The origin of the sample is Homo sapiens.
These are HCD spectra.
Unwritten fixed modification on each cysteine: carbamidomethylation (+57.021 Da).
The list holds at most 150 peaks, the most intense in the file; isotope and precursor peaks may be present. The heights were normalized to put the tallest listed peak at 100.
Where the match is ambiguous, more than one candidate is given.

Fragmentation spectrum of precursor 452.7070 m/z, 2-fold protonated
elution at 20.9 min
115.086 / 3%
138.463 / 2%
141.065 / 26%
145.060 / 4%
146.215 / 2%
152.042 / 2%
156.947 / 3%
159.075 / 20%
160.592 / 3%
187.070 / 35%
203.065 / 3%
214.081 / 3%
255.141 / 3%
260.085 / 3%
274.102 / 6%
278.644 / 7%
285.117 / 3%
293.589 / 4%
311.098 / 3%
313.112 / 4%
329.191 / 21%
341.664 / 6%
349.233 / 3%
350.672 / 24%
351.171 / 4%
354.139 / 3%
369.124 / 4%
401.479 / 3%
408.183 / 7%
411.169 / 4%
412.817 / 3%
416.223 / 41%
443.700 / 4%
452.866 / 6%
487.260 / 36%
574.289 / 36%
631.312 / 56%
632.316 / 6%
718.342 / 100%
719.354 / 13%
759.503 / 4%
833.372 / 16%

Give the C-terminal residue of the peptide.
R, arginine.

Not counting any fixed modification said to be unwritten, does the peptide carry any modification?
No reportable modification.

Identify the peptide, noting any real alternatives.
- ADSGSASGPR [0.99]

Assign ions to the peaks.
ion	m/z
int. SG	145.060
a2	159.075
b2	187.070
int. DS	203.065
y2-NH3	255.141
int. DSG	260.085
b3	274.102
y6-H2O++	278.644
b4-H2O	313.112
y3	329.191
y8-H2O++	350.672
y8-H2O++ M+1	351.171
y9-H2O++	408.183
y4	416.223
prec-H2O++	443.700
y5	487.260
y6	574.289
y7	631.312
y7 M+1	632.316
y8	718.342
y9	833.372